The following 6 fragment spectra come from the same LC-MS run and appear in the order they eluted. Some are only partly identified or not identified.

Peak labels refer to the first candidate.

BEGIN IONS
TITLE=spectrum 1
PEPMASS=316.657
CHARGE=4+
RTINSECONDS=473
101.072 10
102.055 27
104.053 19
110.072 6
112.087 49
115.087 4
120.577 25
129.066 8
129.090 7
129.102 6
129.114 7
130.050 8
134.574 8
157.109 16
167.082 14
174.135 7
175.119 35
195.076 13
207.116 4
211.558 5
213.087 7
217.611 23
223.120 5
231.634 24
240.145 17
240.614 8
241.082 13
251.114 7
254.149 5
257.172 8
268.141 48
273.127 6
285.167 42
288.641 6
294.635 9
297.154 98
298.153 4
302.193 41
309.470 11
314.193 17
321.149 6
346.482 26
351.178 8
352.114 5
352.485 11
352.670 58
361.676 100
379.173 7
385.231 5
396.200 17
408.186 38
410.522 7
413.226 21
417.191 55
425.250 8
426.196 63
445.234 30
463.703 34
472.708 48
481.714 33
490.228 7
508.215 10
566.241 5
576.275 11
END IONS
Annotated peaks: {"175.119": "y1", "231.634": "y3²⁺", "297.154": "y4²⁺", "361.676": "y5²⁺", "426.196": "y6²⁺", "490.228": "y7²⁺", "285.167": "b2", "413.226": "b3", "207.116": "b3²⁺", "157.109": "y1-H2O", "314.193": "y2-NH3", "445.234": "y3-NH3", "223.120": "y3-NH3²⁺", "576.275": "y4-NH3", "288.641": "y4-NH3²⁺", "352.670": "y5-H2O²⁺", "417.191": "y6-H2O²⁺", "481.714": "y7-NH3²⁺", "268.141": "b2-NH3", "134.574": "b2-NH3²⁺", "396.200": "b3-NH3", "129.114": "a1", "257.172": "a2", "385.231": "a3", "101.072": "immonium Q", "102.055": "immonium E", "104.053": "immonium M", "112.087": "immonium R-NH3"}
Likeliest peptide: RQQEEMMRR (confident, 99%)
Organism: Homo sapiens
Order not fixed by the main ion series: R1-Q2, M7-R8

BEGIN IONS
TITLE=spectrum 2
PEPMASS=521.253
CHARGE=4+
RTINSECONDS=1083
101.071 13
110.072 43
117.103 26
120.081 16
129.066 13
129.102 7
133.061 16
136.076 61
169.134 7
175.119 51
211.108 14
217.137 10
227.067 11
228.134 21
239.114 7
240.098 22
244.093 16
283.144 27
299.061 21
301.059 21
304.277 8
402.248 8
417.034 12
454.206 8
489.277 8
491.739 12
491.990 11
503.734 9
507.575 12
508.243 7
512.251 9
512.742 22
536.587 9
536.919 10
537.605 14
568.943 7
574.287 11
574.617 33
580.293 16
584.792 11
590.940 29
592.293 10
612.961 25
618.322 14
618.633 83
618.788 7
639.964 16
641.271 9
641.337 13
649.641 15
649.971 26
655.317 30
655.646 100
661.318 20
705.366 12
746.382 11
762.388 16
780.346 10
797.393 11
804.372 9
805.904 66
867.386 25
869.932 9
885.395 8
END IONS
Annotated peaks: {"175.119": "y1", "489.277": "y4", "618.322": "y5", "746.382": "y6", "584.792": "y9²⁺", "641.337": "y10²⁺", "705.366": "y11²⁺", "762.388": "y12²⁺", "805.904": "y13²⁺", "537.605": "y13³⁺", "869.932": "y14²⁺", "580.293": "y14³⁺", "618.633": "y15³⁺", "661.318": "y16³⁺", "228.134": "b2", "797.393": "y13-NH3²⁺", "211.108": "b2-NH3", "101.071": "immonium Q", "110.072": "immonium H"}
Likeliest peptide: VQDQSNQLREHQENSLR as its M+1 isotope (tentative, 55%) or VQDQ(deam)SNQLREHQENSLR (doubtful, 35%)
Organism: Homo sapiens

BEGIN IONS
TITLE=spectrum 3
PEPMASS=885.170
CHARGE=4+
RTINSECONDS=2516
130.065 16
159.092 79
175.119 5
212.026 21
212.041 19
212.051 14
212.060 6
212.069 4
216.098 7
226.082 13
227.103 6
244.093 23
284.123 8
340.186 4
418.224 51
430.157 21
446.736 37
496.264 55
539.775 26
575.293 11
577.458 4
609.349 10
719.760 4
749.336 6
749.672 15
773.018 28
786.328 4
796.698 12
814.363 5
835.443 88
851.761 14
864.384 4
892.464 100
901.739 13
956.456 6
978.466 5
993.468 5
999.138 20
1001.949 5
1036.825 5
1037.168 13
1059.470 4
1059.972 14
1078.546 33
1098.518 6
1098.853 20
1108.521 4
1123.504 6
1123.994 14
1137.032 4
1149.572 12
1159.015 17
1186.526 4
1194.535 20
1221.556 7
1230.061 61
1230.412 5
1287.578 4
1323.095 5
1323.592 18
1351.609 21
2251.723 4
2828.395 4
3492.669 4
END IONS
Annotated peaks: {"175.119": "y1", "496.264": "y4", "609.349": "y5", "835.443": "y7", "418.224": "y7²⁺", "892.464": "y8", "446.736": "y8²⁺", "1078.546": "y9", "539.775": "y9²⁺", "1149.572": "y10", "575.293": "y10²⁺", "1098.518": "y31³⁺", "244.093": "b2", "430.157": "b4", "786.328": "b7", "1059.470": "b20²⁺", "1123.504": "b21²⁺", "749.336": "b21³⁺", "1159.015": "b22²⁺", "773.018": "b22³⁺", "1194.535": "b23²⁺", "796.698": "b23³⁺", "1230.061": "b24²⁺", "1323.095": "b25²⁺", "1351.609": "b26²⁺", "226.082": "b2-H2O", "1221.556": "b24-NH3²⁺", "216.098": "a2", "227.103": "int PE", "284.123": "int PAD", "340.186": "int PEL", "159.092": "immonium W", "749.672": "b21³⁺ 13C", "1059.972": "b20²⁺ 13C", "1098.853": "y31³⁺ 13C", "1323.592": "b25²⁺ 13C"}
Likeliest peptide: NEGEIQDSSMKPADRTDGSVQAAAWGPELPSHR as its M+1 isotope (fairly confident, 90%)
Organism: Homo sapiens
Order not fixed by the main ion series: N1-E2, G3-E4, I5-D7, S8-V20, P27-E28, P30-H32

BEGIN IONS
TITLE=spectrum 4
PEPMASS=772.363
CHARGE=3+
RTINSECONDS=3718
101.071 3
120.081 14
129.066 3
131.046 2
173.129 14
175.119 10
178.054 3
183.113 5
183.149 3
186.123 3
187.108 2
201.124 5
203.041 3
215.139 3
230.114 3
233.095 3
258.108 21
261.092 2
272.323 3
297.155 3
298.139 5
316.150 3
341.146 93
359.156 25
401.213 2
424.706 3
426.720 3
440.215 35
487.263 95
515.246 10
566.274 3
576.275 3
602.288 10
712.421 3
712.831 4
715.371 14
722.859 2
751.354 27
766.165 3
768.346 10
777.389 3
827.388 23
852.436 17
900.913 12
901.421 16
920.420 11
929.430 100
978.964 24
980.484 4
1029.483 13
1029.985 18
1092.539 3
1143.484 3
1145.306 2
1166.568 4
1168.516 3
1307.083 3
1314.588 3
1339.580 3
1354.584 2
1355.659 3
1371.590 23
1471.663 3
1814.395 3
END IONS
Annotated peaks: {"175.119": "y1", "487.263": "y4", "602.288": "y5", "715.371": "y6", "852.436": "y7", "426.720": "y7²⁺", "980.484": "y8", "1166.568": "y9", "712.831": "y11²⁺", "827.388": "y13²⁺", "900.913": "y14²⁺", "929.430": "y15²⁺", "978.964": "y16²⁺", "1029.483": "y17²⁺", "258.108": "b2", "359.156": "b3", "515.246": "b5", "768.346": "y12-NH3²⁺", "920.420": "y15-H2O²⁺", "341.146": "b3-H2O", "440.215": "b4-H2O", "131.046": "a1", "230.114": "a2", "173.129": "int VT-CO", "183.113": "int VT-H2O", "201.124": "int VT", "101.071": "immonium Q", "120.081": "immonium F", "901.421": "y14²⁺ 13C", "1029.985": "y17²⁺ 13C"}
Likeliest peptide: (carb)-DVTVGFTQEEWQHLDPSQR (confident, 99%)
Order not fixed by the main ion series: D1-V2, T7-Q8, P16-Q18

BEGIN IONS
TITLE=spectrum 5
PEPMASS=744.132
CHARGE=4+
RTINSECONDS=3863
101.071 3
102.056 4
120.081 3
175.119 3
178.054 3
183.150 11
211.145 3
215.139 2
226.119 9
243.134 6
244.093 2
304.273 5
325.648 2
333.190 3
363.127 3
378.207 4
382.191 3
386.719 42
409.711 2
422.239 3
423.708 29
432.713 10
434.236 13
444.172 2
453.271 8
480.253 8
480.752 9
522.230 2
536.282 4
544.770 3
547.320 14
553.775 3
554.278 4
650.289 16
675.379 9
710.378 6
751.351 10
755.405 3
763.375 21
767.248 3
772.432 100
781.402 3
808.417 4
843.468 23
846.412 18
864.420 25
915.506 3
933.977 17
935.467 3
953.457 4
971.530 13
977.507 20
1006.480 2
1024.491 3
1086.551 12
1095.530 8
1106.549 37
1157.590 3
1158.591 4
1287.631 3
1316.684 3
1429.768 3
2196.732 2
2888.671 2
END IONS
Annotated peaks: {"175.119": "y1", "333.190": "y3", "434.236": "y4", "547.320": "y5", "675.379": "y6", "772.432": "y7", "386.719": "y7²⁺", "843.468": "y8", "422.239": "y8²⁺", "971.530": "y10", "1086.551": "y11", "1157.590": "y12", "933.977": "y18²⁺", "522.230": "b4", "650.289": "b5", "325.648": "b5²⁺", "763.375": "b6", "382.191": "b6²⁺", "864.420": "b7", "432.713": "b7²⁺", "977.507": "b8", "1106.549": "b9", "553.775": "b9²⁺", "1316.684": "b11", "1429.768": "b12", "755.405": "y7-NH3", "378.207": "y7-NH3²⁺", "846.412": "b7-H2O", "423.708": "b7-H2O²⁺", "480.253": "b8-H2O²⁺", "544.770": "b9-H2O²⁺", "935.467": "b16-NH3²⁺", "183.150": "int PL-CO", "211.145": "int PL", "215.139": "int LT", "226.119": "int PQ", "243.134": "int IE", "244.093": "int ADG", "444.172": "int QEAD", "453.271": "int IEPL", "101.071": "immonium Q", "102.056": "immonium E", "480.752": "b8-H2O²⁺ 13C", "554.278": "b9²⁺ 13C", "1158.591": "y12 13C"}
Likeliest peptide: RSDYQLTIEPLLEQEADGAAPQLTASR as its M+1 isotope (fairly confident, 90%)
Organism: Homo sapiens
Order not fixed by the main ion series: R1-Y4, P10-L11, E13-E15, G18-A19, A25-S26

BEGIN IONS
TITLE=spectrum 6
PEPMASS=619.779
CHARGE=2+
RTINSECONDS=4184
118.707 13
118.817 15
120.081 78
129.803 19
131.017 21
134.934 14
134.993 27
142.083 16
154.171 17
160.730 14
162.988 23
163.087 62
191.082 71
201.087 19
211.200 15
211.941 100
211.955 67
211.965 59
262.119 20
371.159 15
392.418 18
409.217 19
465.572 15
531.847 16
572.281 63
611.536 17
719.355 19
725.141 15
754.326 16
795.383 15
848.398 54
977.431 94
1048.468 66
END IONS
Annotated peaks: {"409.217": "y3", "572.281": "y4", "719.355": "y5", "848.398": "y6", "977.431": "y7", "1048.468": "y8", "191.082": "b1", "262.119": "b2", "163.087": "a1", "201.087": "int AE", "120.081": "immonium F"}
Likeliest peptide: (carb)-FAEEFYSFR (confident, 99%)
Organism: Homo sapiens
Order not fixed by the main ion series: S7-R9

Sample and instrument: Sample: Homo sapiens. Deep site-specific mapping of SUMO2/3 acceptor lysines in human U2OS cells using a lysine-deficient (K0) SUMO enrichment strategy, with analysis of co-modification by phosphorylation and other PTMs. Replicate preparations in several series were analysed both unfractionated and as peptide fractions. Recorded for this sample: strain: U2OS; material: cells; method: Q Exactive HF; fraction: F3. Proteins were subjected to digestion with trypsin. Tandem mass spectra were obtained by HCD.